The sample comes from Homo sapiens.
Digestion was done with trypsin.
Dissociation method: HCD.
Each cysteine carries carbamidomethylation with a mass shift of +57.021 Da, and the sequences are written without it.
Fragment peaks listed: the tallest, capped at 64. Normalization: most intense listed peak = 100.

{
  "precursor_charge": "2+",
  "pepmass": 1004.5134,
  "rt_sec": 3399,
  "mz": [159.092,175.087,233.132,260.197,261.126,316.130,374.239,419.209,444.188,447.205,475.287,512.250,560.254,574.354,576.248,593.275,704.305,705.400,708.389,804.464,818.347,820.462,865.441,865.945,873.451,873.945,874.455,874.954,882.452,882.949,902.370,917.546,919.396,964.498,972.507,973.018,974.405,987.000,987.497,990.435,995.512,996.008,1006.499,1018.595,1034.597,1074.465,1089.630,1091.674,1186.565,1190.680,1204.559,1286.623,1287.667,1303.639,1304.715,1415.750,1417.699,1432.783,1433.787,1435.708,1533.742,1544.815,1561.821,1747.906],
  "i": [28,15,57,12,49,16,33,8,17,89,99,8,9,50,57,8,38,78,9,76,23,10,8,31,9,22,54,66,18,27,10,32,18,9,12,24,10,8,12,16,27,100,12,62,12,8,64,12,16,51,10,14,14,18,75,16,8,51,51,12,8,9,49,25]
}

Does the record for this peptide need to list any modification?
Yes, this peptide has oxidation on M1.

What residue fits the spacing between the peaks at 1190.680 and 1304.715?
A difference of 114.035 is observed; it matches asparagine (N), residue mass 114.043.

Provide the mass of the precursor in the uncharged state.
2007.012 Da, where the mass equals 2 times (m/z − 1.00728).

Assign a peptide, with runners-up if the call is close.
M[Oxidation]IWEQNTATIVMVTNLK, 99%

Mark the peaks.
159.092 immonium W, 233.132 a(2), 260.197 y(2), 261.126 b(2), 316.130 internal WE, 374.239 y(3), 419.209 a(3), 444.188 internal WEQ, 447.205 b(3), 475.287 y(4), 512.250 b(4)-CH4SO, 574.354 y(5), 576.248 b(4), 704.305 b(5), 705.400 y(6), 804.464 y(7), 818.347 b(6), 865.945 y(15)-NH3^2, 874.455 y(15)^2, 874.954 y(15)^2 13C, 902.370 b(7)-NH3, 917.546 y(8), 919.396 b(7), 990.435 b(8), 995.512 p-H2O^2, 996.008 p-NH3^2, 1018.595 y(9), 1089.630 y(10), 1186.565 b(10)-H2O, 1190.680 y(11), 1204.559 b(10), 1303.639 b(11), 1304.715 y(12), 1415.750 y(13)-NH3, 1432.783 y(13), 1433.787 y(13) 13C, 1533.742 b(13), 1561.821 y(14), 1747.906 y(15)